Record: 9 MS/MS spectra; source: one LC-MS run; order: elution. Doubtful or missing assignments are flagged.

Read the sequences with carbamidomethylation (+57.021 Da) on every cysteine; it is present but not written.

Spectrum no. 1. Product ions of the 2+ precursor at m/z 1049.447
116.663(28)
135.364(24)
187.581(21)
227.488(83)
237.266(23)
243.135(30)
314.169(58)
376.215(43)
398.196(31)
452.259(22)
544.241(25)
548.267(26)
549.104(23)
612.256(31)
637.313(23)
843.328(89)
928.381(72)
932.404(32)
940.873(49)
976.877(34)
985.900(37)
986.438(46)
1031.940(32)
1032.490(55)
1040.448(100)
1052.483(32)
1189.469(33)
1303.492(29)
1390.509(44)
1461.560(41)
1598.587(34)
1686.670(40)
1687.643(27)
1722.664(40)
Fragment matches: 1040.448 prec-H2O²⁺ | 843.328 y16²⁺ | 928.381 y9 | 314.169 b3 | 940.873 b18²⁺ | 1390.509 y13 | 376.215 y4 | 1461.560 y14 | 1722.664 b16 | 932.404 b9 | 243.135 b2 | 1303.492 y12 | 548.267 y6
Sequences that fit: {"LEAVSHASDTHCGYGDSAAK + a sodium ion in place of a proton (+21.982 Da) (site open)": 0.90}
Taxon: Bos taurus

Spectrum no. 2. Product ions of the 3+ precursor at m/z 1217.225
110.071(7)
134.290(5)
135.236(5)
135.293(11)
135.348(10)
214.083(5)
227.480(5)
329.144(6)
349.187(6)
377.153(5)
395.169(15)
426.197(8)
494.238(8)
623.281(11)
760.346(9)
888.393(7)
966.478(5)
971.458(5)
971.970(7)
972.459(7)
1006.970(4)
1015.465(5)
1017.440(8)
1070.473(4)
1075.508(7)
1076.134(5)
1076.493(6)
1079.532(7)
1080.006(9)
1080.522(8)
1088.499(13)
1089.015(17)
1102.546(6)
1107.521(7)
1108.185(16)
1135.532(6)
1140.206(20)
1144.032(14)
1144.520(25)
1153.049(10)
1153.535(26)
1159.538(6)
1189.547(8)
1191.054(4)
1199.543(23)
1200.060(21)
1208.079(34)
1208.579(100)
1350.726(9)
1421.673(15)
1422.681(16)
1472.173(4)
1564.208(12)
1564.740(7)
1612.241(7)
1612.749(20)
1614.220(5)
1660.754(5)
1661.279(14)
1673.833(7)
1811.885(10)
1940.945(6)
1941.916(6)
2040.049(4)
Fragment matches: 1612.749 y35²⁺ | 1422.681 y14 13C | 1421.673 y14 | 1661.279 y36²⁺ | 1564.208 y34²⁺ | 426.197 b5 | 110.071 immonium H | 1075.508 y11-NH3 | 1941.916 y19 | 329.144 b4 | 349.187 y3 | 971.458 y19²⁺ | 214.083 b3-H2O | 1472.173 b34²⁺ | 1006.970 y20²⁺
Sequences that fit: {"SSGPPPPSGSSGN(+0.98)EAGAGAAAPASQHPMTGTGAVQTEAMK": 0.35, "SSGPPPPSGSSGNEAGAGAAAPASQHPMTGTGAVQTEAMK with an M+1 precursor": 0.15}

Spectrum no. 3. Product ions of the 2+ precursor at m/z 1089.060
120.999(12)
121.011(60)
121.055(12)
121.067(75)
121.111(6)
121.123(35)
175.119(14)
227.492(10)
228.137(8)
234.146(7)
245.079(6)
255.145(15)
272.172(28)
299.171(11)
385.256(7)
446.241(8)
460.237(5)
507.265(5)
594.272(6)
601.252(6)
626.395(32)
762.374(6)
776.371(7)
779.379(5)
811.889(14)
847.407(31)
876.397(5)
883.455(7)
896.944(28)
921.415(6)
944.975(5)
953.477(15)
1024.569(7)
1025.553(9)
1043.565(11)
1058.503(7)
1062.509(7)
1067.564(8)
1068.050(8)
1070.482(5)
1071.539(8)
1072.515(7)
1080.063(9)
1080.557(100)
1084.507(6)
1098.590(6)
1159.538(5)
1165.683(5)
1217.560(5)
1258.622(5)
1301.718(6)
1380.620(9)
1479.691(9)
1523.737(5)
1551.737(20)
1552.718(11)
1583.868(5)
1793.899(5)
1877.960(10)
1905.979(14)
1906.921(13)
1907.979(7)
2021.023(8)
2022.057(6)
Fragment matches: -
Sequences that fit: none found

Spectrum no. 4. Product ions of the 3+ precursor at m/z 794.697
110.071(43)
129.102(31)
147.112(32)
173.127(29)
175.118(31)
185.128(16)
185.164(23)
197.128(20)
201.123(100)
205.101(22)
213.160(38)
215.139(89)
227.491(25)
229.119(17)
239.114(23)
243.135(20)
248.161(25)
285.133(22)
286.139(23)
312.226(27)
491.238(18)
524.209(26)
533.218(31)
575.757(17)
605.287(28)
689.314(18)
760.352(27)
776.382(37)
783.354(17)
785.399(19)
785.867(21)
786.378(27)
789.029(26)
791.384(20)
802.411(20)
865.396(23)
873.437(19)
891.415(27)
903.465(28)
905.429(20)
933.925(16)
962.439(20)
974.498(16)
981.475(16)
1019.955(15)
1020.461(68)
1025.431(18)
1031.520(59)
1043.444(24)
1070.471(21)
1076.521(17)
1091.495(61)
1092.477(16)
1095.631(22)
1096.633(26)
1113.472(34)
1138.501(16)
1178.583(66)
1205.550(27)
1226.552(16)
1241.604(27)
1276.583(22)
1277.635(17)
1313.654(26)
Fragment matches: 215.139 a2 | 110.071 immonium H | 1113.472 y10 | 147.112 y1 | 129.102 y1-H2O | 605.287 y5 | 789.029 prec-NH3³⁺ | 248.161 y2 | 1043.444 b9 | 865.396 y15²⁺ | 1070.471 y19²⁺ | 791.384 y7 | 243.135 b2 | 905.429 y8 | 962.439 y17²⁺ | 491.238 y4 | 1025.431 b9-H2O | 783.354 y14-NH3²⁺ | 1226.552 y11 | 1138.501 b10-H2O | 933.925 y16²⁺ | 1019.955 y18²⁺
Sequences that fit: {"ELTDGHFENILADNSVNDQTK, carrying a sodium ion in place of a proton (+21.982 Da) at an undetermined site": 0.90}
Taxon: Bos taurus

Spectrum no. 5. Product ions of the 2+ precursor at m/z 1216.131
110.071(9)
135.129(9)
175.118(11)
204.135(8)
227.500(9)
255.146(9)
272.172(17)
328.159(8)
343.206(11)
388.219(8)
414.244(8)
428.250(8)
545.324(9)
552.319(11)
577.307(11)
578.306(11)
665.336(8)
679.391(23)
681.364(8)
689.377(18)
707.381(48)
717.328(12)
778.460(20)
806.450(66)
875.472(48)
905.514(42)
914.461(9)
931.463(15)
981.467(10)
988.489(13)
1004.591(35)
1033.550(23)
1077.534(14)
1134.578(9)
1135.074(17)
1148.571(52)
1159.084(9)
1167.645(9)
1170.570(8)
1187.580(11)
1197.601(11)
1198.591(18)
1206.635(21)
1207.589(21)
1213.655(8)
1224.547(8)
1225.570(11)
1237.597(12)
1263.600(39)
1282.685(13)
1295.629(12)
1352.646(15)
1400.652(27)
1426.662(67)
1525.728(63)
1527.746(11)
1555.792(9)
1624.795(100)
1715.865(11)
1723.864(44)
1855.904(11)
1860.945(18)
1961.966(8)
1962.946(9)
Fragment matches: 1624.795 y15 | 1426.662 y13 | 806.450 b9 | 1525.728 y14 | 1148.571 y11 | 707.381 b8 | 875.472 y8 | 1723.864 y16 | 905.514 b10 | 1263.600 y12 | 1004.591 b11 | 679.391 a8 | 1206.635 prec-H2O²⁺ | 778.460 a9 | 689.377 b8-H2O | 1860.945 y17 | 272.172 y2 | 1077.534 y10 | 1282.685 b13 | 175.118 y1 | 578.306 y5 13C | 343.206 y3 | 577.307 y5 | 552.319 b7-H2O | 1167.645 b12 | 110.071 immonium H | 1555.792 b16 | 255.146 y2-NH3 | 1159.084 y23²⁺ | 414.244 y4 | 1961.966 y18
Sequences that fit: {"LGVGAATHVVVYDASDQGLYAAPR with an M+1 precursor": 0.99}
Modifications: none; Share of listed intensity explained: 69%; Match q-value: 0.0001; Taxon: Bos taurus

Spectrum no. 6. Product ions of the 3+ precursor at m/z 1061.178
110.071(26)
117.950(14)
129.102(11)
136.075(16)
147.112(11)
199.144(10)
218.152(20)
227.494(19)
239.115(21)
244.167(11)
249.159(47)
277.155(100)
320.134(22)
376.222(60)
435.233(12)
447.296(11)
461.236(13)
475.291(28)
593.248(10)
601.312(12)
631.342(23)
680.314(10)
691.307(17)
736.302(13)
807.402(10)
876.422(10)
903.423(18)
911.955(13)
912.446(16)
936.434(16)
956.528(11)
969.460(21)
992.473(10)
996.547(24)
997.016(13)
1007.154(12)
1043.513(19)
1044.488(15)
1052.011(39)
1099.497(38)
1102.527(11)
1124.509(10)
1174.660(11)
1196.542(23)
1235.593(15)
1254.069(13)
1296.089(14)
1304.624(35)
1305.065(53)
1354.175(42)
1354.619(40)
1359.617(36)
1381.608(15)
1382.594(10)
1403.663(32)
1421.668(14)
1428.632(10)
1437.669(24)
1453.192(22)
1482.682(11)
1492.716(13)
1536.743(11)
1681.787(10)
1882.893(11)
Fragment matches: 277.155 b2 | 376.222 b3 | 249.159 a2 | 1099.497 y20²⁺ | 1359.617 y13 | 1403.663 y26²⁺ | 475.291 b4 | 110.071 immonium H | 1196.542 y22²⁺ | 631.342 y6 | 1453.192 y27²⁺ | 218.152 y2 | 903.423 b16-NH3²⁺ | 136.075 immonium Y | 1296.089 y24-NH3²⁺ | 1254.069 y23²⁺ | 461.236 y4 | 911.955 b16²⁺ | 129.102 y1-H2O | 1482.682 b27²⁺ | 1102.527 y11 | 147.112 y1 | 447.296 a4 | 680.314 y13²⁺ | 199.144 internal VV
Sequences that fit: {"YLVVVTDGHPLEGYKEPCGGLEDAVNEAK, carrying a sodium ion in place of a proton (+21.982 Da) at an undetermined site": 0.40}

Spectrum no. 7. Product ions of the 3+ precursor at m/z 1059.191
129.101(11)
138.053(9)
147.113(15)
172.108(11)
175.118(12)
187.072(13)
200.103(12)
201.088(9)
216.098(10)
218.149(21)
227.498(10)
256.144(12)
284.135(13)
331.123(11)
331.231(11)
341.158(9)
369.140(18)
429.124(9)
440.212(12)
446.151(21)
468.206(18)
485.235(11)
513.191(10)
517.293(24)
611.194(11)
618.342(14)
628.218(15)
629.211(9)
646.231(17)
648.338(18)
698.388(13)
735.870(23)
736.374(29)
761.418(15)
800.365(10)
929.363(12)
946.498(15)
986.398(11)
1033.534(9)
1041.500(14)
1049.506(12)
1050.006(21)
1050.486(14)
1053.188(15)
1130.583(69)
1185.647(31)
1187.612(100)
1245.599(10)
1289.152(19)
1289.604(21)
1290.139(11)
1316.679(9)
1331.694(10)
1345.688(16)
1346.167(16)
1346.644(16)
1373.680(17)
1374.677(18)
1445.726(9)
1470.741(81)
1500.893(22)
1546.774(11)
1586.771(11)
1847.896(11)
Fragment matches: 1185.647 y12 | 1289.152 y24²⁺ | 369.140 b4-NH3 | 468.206 b5-NH3 | 1345.688 y25²⁺ | 147.113 y1 | 1053.188 prec-NH3³⁺ | 618.342 y6 | 200.103 b2 | 485.235 b5 | 1546.774 y15 | 129.101 y1-H2O | 172.108 a2 | 1245.599 y23²⁺ | 1445.726 y14 | 1316.679 y13
Sequences that fit: {"QAEGVLSSQEYVLSHTEMPGTLQAADATIK with an M+1 precursor": 0.80, "QAEGVLSSQ(+0.98)EYVLSHTEMPGTLQAADATIK": 0.10}
Taxon: Bos taurus

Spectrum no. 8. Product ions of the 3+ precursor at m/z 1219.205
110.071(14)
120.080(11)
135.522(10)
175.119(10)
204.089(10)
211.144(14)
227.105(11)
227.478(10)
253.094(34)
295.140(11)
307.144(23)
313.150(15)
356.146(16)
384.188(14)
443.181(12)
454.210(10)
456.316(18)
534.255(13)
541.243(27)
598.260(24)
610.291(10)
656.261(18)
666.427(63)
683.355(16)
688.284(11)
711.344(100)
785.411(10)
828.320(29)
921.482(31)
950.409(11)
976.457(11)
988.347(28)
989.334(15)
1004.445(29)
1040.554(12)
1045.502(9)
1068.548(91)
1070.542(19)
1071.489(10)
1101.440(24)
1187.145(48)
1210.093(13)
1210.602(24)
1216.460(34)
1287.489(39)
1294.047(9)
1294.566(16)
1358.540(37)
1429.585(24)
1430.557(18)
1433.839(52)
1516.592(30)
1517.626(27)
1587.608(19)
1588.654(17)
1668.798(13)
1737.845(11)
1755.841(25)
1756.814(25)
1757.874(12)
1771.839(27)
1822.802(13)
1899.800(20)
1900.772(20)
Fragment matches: 711.344 b6 | 1068.548 b9 | 1287.489 y11 | 1358.540 y12 | 1216.460 y10 | 253.094 b2 | 921.482 b8 | 1516.592 y14 | 828.320 y7 | 988.347 y8 | 541.243 y4 | 1755.841 b16 | 1429.585 y13 | 1101.440 y9 | 598.260 b5 | 307.144 y2 | 1899.800 y18 | 656.261 y5 | 356.146 internal PEE | 683.355 a6 | 313.150 internal PSQ | 211.144 internal LP | 110.071 immonium H | 384.188 internal PSQA | 1668.798 b15 | 1040.554 a9 | 295.140 internal PSQ-H2O | 120.080 immonium F | 950.409 y18²⁺ | 1737.845 b16-H2O | 454.210 y3 | 1294.047 y25²⁺
Sequences that fit: {"HDPTFLPLFPEESSASPSQASAAADLCGDDSFCK with an M+1 precursor": 0.98}
Modifications: only the fixed ones; Share of listed intensity explained: 57%; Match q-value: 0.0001; Taxon: Bos taurus

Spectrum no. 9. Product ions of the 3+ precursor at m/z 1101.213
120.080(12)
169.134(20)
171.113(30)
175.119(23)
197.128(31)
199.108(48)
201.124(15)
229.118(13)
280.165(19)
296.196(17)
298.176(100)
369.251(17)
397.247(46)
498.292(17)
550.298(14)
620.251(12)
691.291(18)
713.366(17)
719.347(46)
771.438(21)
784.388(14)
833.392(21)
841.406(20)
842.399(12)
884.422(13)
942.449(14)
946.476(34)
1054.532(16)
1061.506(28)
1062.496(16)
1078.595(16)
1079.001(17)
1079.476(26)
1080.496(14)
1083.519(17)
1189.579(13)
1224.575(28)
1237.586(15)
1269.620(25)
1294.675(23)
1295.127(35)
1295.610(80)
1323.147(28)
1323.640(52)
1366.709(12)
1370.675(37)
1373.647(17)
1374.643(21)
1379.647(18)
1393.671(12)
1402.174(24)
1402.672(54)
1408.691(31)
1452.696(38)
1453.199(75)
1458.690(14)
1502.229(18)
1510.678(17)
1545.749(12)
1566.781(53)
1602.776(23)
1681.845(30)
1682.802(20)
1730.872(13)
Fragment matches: 298.176 b3 | 1295.610 y12 | 1453.199 y28²⁺ | 1402.672 y27²⁺ | 1323.640 y25²⁺ | 199.108 b2 | 719.347 y7 | 397.247 b4 | 1295.127 y24²⁺ | 946.476 y9 | 197.128 internal PV | 1408.691 y13 | 171.113 a2 | 1681.845 b17-H2O | 1224.575 y11 | 1061.506 y10 | 1602.776 y15 | 175.119 y1 | 833.392 y8 | 169.134 internal PV-CO | 280.165 b3-H2O | 498.292 b5 | 296.196 internal PVV | 369.251 a4 | 1054.532 b11-H2O | 1237.586 y23-H2O²⁺ | 201.124 internal VT | 229.118 internal DL | 1393.671 y27-H2O²⁺ | 120.080 immonium F | 1545.749 y14
Sequences that fit: {"TPVVTGTGPN(+0.98)FSLGELQGHLAYDLNPASTGMR": 0.30, "TPVVTGTGPNFSLGELQ(+0.98)GHLAYDLNPASTGMR": 0.30, "TPVVTGTGPNFSLGELQGHLAYDLNPASTGMR with an M+1 precursor": 0.05}

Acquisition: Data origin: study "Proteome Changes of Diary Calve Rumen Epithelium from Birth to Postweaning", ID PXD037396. The sample was obtained from Bos taurus. Sample conditions: strain: Holstein; material: rumen epithelium. Protease: trypsin. Acquisition: HCD on Q Exactive HF.